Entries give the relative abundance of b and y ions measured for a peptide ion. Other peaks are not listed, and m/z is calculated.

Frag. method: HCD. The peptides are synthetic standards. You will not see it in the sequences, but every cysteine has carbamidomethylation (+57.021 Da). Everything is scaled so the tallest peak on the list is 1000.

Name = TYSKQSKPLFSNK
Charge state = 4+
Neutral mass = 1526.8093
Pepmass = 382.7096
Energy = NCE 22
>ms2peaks
[147.113, 40] (y1), [248.132, 20] (y4^2), [261.156, 20] (y2)
[265.118, 70] (b2), [348.188, 150] (y3), [350.198, 10] (y9^3)
[353.200, 170] (y6^2), [392.896, 20] (y10^3), [417.248, 20] (y7^2)
[421.907, 1000] (y11^3), [460.764, 50] (y8^2), [476.261, 960] (y12^3)
[480.245, 20] (b4), [495.256, 130] (y4), [517.287, 60] (b9^2)
[524.793, 100] (y9^2), [588.840, 40] (y10^2), [608.340, 30] (y5)
[632.356, 50] (y11^2), [705.393, 130] (y6)
END

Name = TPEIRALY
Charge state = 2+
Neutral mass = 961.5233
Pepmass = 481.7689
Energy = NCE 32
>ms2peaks
[182.081, 350] (y1), [199.108, 230] (b2), [295.165, 30] (y2)
[299.171, 10] (b5^2), [328.150, 40] (b3), [334.690, 30] (b6^2)
[391.232, 20] (b7^2), [431.245, 1000] (y7^2), [522.303, 140] (y4)
[635.388, 560] (y5), [668.373, 60] (b6), [764.430, 870] (y6)
[781.457, 50] (b7), [861.483, 300] (y7)
END

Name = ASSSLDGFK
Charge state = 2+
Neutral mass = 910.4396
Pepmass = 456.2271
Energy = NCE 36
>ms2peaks
[147.113, 330] (y1), [159.076, 260] (b2), [294.181, 220] (y2)
[351.203, 540] (y3), [466.230, 1000] (y4), [579.314, 280] (y5)
[666.346, 270] (y6), [753.378, 280] (y7), [840.410, 100] (y8)
END

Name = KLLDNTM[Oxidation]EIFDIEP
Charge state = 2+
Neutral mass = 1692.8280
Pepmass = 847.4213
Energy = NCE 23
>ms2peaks
[116.071, 480] (y1), [242.186, 30] (b2), [245.113, 150] (y2)
[355.270, 50] (b3), [470.297, 60] (b4), [481.237, 60] (b8^2)
[537.779, 140] (b9^2), [611.313, 50] (b10^2), [668.826, 1000] (b11^2)
[725.368, 340] (b12^2), [789.890, 380] (b13^2), [832.423, 70] (b7)
[961.466, 120] (b8), [1074.550, 320] (b9), [1221.618, 160] (b10)
[1336.645, 270] (b11), [1449.729, 140] (b12), [1578.772, 60] (b13)
END

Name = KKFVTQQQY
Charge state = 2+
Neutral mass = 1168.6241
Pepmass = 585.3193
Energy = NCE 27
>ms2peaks
[182.081, 270] (y1), [257.197, 260] (b2), [310.140, 320] (y2)
[366.724, 50] (b6^2), [404.266, 160] (b3), [430.753, 280] (b7^2)
[438.198, 180] (y3), [494.782, 1000] (b8^2), [503.334, 620] (b4)
[566.257, 80] (y4), [604.382, 240] (b5), [667.305, 240] (y5)
[732.440, 360] (b6), [766.373, 50] (y6), [860.499, 640] (b7)
[913.441, 100] (y7), [988.557, 200] (b8), [1041.536, 110] (y8)
END

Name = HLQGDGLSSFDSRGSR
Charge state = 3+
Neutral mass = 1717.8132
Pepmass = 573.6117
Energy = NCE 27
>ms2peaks
[175.119, 10] (y1), [251.150, 390] (b2), [281.656, 250] (y5^2)
[319.172, 10] (y3), [379.209, 30] (b3), [499.736, 10] (y9^2)
[551.257, 40] (b5), [556.278, 10] (y10^2), [562.306, 40] (y5)
[584.789, 250] (y11^2), [608.279, 20] (b6), [642.302, 20] (y12^2)
[670.813, 310] (y13^2), [721.363, 20] (b7), [734.842, 1000] (y14^2)
[791.384, 450] (y15^2), [1157.522, 50] (b11)
END

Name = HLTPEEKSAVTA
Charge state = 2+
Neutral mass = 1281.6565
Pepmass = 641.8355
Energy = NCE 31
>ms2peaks
[191.103, 170] (y2), [251.150, 1000] (b2), [352.198, 330] (b3)
[418.219, 20] (b7^2), [461.735, 50] (b8^2), [466.240, 20] (y9^2)
[497.254, 150] (b9^2), [546.788, 80] (b10^2), [576.335, 50] (y6)
[578.293, 60] (b5), [597.312, 40] (b11^2), [705.378, 60] (y7)
[707.336, 140] (b6), [834.420, 20] (y8), [835.431, 90] (b7)
[931.473, 280] (y9), [993.500, 80] (b9), [1032.521, 310] (y10)
[1092.568, 70] (b10), [1145.605, 40] (y11)
END

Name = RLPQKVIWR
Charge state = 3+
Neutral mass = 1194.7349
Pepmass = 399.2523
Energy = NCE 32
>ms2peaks
[175.119, 290] (y1), [184.126, 10] (b3^2), [237.645, 10] (y3^2)
[270.192, 800] (b2), [287.179, 10] (y4^2), [312.203, 10] (b5^2)
[351.227, 30] (y5^2), [361.198, 380] (y2), [361.737, 240] (b6^2)
[367.245, 50] (b3), [463.782, 10] (y7^2), [474.282, 1000] (y3)
[495.304, 500] (b4), [573.351, 650] (y4), [623.399, 200] (b5)
[701.446, 150] (y5), [722.467, 10] (b6), [829.504, 10] (y6)
END

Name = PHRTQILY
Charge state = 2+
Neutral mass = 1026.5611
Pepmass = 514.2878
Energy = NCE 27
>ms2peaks
[182.081, 270] (y1), [235.119, 90] (b2), [295.165, 210] (y2)
[310.667, 350] (b5^2), [367.209, 1000] (b6^2), [391.220, 40] (b3)
[423.751, 870] (b7^2), [465.761, 140] (y7^2), [492.268, 20] (b4)
[620.326, 220] (b5), [637.356, 10] (y5), [733.410, 460] (b6)
[793.457, 130] (y6), [846.494, 150] (b7), [930.516, 100] (y7)
END

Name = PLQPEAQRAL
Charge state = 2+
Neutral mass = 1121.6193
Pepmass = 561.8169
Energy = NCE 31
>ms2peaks
[211.144, 220] (b2), [339.203, 230] (b3), [359.240, 30] (y3)
[392.719, 50] (y7^2), [487.299, 30] (y4), [558.336, 60] (y5)
[687.378, 30] (y6), [784.431, 1000] (y7), [912.490, 160] (y8)
[1025.574, 60] (y9)
END

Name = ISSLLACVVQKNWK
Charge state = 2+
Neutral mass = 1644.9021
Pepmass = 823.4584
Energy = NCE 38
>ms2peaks
[147.113, 237] (y1), [201.123, 737] (b2), [288.155, 1000] (b3)
[333.192, 447] (y2), [401.239, 579] (b4), [447.235, 684] (y3)
[514.324, 26] (b5), [531.282, 105] (y8^2), [566.800, 105] (y9^2)
[575.330, 710] (y4), [585.361, 53] (b6), [623.342, 79] (y10^2)
[657.366, 26] (b12^2), [679.884, 53] (y11^2), [703.389, 447] (y5)
[802.457, 526] (y6), [901.525, 237] (y7), [1061.556, 395] (y8)
[1132.593, 658] (y9), [1245.677, 211] (y10)
END

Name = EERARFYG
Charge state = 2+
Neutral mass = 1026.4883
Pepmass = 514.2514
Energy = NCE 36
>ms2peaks
[239.103, 450] (y2), [259.092, 30] (b2), [321.670, 430] (b5^2)
[385.209, 450] (y6^2), [395.204, 110] (b6^2), [415.194, 90] (b3)
[449.730, 1000] (y7^2), [476.735, 110] (b7^2), [486.231, 150] (b4)
[542.272, 140] (y4), [613.309, 550] (y5), [642.332, 20] (b5)
END

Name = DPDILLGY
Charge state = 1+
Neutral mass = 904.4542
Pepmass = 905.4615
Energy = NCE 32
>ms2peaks
[182.081, 20] (y1), [213.087, 320] (b2), [239.103, 50] (y2)
[328.114, 1000] (b3), [352.187, 40] (y3), [441.198, 710] (b4)
[554.282, 570] (b5), [667.366, 140] (b6), [724.388, 30] (b7)
END